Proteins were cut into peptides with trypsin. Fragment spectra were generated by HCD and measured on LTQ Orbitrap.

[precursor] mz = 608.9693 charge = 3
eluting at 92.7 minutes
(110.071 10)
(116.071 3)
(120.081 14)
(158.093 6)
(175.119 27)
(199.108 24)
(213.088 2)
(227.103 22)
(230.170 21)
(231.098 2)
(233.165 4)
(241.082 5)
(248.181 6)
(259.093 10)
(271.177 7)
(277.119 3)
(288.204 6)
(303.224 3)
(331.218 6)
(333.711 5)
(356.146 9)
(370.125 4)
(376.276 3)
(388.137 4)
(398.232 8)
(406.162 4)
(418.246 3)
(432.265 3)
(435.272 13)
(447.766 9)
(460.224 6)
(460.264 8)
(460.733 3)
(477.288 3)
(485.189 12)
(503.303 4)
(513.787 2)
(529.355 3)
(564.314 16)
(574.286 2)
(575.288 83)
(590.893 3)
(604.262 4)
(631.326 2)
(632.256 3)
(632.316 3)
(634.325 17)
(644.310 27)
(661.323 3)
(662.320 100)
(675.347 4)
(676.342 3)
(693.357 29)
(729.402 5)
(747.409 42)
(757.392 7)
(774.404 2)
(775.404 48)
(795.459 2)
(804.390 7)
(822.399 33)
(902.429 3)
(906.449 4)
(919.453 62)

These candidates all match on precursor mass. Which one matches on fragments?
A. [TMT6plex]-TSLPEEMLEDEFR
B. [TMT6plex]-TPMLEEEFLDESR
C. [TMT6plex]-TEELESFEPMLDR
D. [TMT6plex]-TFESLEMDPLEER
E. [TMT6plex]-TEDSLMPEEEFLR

Candidate E: [TMT6plex]-TEDSLMPEEEFLR. Matched ions (b and y): 3 for A, 2 for B, 4 for C, 2 for D and 13 for E.

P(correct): 0.99
Peak identities: {"120.081": "F immonium", "158.093": "y1-NH3", "175.119": "y1", "199.108": "internal PE-CO", "227.103": "internal PE", "230.170": "intact tag", "231.098": "internal EE-CO", "241.082": "internal EE-H2O", "259.093": "internal EE", "271.177": "y2-NH3", "277.119": "internal EF", "288.204": "y2", "303.224": "a1", "331.218": "b1", "356.146": "internal PEE", "370.125": "internal EEE-H2O", "388.137": "internal EEE", "406.162": "internal EEF", "418.246": "y3-NH3", "432.265": "a2", "435.272": "y3", "460.264": "b2", "485.189": "internal PEEE", "564.314": "y4", "575.288": "b3", "632.256": "internal PEEEF", "634.325": "a4", "644.310": "b4-H2O", "662.320": "b4", "675.347": "y5-H2O", "693.357": "y5", "747.409": "a5", "757.392": "b5-H2O", "775.404": "b5", "804.390": "y6-H2O", "822.399": "y6", "902.429": "y7-NH3", "906.449": "b6", "919.453": "y7"}